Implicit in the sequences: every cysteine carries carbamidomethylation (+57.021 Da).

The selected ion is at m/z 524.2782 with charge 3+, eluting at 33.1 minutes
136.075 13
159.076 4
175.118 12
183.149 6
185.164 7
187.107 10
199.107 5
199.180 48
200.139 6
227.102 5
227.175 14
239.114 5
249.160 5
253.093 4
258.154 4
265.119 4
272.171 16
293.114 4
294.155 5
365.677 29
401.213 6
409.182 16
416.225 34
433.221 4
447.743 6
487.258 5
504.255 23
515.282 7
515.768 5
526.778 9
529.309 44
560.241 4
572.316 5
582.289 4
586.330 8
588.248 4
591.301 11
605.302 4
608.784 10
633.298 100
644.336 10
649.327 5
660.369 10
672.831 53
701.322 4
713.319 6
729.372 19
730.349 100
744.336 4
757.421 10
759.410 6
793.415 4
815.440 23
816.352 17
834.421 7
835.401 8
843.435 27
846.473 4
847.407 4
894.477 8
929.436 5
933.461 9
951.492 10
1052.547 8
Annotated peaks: {"672.831": "y11++", "199.180": "a2", "529.309": "y4", "729.372": "y12++", "227.175": "b2", "136.075": "immonium Y", "591.301": "y10++", "644.336": "y5", "757.421": "y6", "526.778": "y9++", "894.477": "y7", "1052.547": "y9", "447.743": "y7++", "582.289": "y10-H2O++"}
Putative peptide: ILYEGTHLDPERK, secure
Mods: none
Chemical formula: C70H111N19O22
Precursor mass error: -1.5 ppm
Bond coverage: 8 of 12
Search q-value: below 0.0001
Organism: Homo sapiens
Precursor neutral mass: 1569.813 Da
Order taken from the database: G5-T6, P10-K13
Another precursor seems to contribute: RFEAEPLPENTNR, 3+, precursor 524.93. Ions: y1 175.118, b3 433.221, b4 504.255, b5 633.298, b6 730.349, b7 843.435

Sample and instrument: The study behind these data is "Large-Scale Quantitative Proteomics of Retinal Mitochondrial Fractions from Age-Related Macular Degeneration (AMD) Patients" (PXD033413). Source organism: Homo sapiens. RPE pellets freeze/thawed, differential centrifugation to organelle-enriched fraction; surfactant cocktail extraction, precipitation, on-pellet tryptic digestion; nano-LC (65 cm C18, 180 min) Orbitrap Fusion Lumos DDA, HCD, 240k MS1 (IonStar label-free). enzyme=trypsin. For these measurements the instrument was Orbitrap Fusion Lumos.